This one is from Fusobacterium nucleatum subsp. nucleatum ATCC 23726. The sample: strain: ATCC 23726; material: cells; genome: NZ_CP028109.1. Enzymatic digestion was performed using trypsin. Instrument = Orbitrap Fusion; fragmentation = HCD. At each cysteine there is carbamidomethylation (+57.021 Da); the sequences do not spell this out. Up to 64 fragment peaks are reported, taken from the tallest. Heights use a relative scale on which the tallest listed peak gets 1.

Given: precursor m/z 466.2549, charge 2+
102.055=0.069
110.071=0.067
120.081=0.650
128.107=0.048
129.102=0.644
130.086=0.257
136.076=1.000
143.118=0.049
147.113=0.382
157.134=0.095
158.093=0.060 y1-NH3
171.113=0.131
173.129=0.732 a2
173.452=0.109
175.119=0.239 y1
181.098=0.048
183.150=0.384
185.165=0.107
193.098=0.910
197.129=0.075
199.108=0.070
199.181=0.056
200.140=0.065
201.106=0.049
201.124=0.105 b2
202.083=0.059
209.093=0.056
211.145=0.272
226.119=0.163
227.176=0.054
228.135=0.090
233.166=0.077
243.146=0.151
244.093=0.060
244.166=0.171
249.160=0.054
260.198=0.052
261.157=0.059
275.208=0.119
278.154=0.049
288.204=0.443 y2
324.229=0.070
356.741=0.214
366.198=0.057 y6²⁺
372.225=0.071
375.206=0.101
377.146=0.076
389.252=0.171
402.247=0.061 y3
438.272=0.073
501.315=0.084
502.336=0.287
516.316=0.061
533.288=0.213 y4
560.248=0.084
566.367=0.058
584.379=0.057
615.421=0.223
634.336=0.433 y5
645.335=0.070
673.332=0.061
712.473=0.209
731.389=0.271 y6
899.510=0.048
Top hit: SIPTMNLR
P(correct): 0.99
Alternative assignments: none found
Mods: none
Formula: C39H70N12O12S
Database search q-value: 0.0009
Protein's organism: Fusobacterium nucleatum
Residues the ladder does not order: S1-I2